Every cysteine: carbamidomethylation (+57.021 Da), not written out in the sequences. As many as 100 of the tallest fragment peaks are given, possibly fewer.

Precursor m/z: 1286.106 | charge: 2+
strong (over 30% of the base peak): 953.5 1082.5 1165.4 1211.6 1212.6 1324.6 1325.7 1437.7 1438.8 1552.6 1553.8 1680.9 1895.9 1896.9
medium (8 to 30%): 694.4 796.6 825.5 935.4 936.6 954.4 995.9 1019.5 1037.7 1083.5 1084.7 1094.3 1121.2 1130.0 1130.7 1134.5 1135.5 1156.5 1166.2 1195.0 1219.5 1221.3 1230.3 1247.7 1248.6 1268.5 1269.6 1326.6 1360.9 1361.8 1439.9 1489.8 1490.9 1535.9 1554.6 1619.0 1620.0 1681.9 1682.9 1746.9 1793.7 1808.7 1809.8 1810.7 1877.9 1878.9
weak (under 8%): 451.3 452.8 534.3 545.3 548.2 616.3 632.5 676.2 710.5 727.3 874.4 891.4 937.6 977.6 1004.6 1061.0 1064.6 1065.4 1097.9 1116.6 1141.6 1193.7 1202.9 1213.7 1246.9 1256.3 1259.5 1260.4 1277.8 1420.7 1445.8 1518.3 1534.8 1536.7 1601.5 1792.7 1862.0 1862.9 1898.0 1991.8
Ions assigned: 451.3 (y3) | 548.2 (b5) | 694.4 (y5) | 710.5 (y11-H2O²⁺) | 825.5 (y6) | 874.4 (b8-NH3) | 891.4 (b8) | 935.4 (y7-H2O) | 953.5 (y7) | 954.4 (y7 13C) | 1019.5 (b9) | 1064.6 (y8-H2O) | 1082.5 (y8) | 1083.5 (y8 13C) | 1094.3 (y17²⁺) | 1116.6 (b10-H2O) | 1134.5 (b10) | 1135.5 (b10 13C) | 1165.4 (y19²⁺) | 1193.7 (y9-H2O) | 1211.6 (y9) | 1212.6 (y9 13C) | 1247.7 (b11) | 1248.6 (b11 13C) | 1324.6 (y10) | 1325.7 (y10 13C) | 1360.9 (b12) | 1420.7 (y11-NH3) | 1437.7 (y11) | 1438.8 (y11 13C) | 1489.8 (b13) | 1490.9 (b13 13C) | 1534.8 (y12-H2O) | 1552.6 (y12) | 1553.8 (y12 13C) | 1619.0 (b14) | 1620.0 (b14 13C) | 1680.9 (y13) | 1681.9 (y13 13C) | 1746.9 (b15) | 1877.9 (b16) | 1878.9 (y15-NH3) | 1895.9 (y15) | 1896.9 (y15 13C)
Putative IDs:
1) IEAAYQSQKDILEEQMNEFER	near certain, 99%
Monoisotopic mass: 2570.1959 Da; Intensity explained: 71%; Bond coverage: 14 of 20; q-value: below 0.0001; Protein: Protein translocase subunit SecA 1 (secA1, A6QF62); Residues whose order the peaks leave open: I1-E2, S7-Q8, N17-E18, F19-R21

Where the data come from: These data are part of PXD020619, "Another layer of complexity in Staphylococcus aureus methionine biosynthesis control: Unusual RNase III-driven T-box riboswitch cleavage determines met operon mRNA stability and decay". Sampled organism(s): Staphylococcus aureus subsp. aureus str. Newman. Experimental condition: strain: Newman; material: cells; medium: chemically defined medium without methionine; treatment: methionine addition after methionine deprivation; dose: 10 mM methionine; time: 240 min after methionine addition; method: Orbitrap Elite, label-free. Proteins were subjected to digestion with trypsin. Fragmentation: CID. Fragment masses are of low resolution, good to about 0.5 m/z.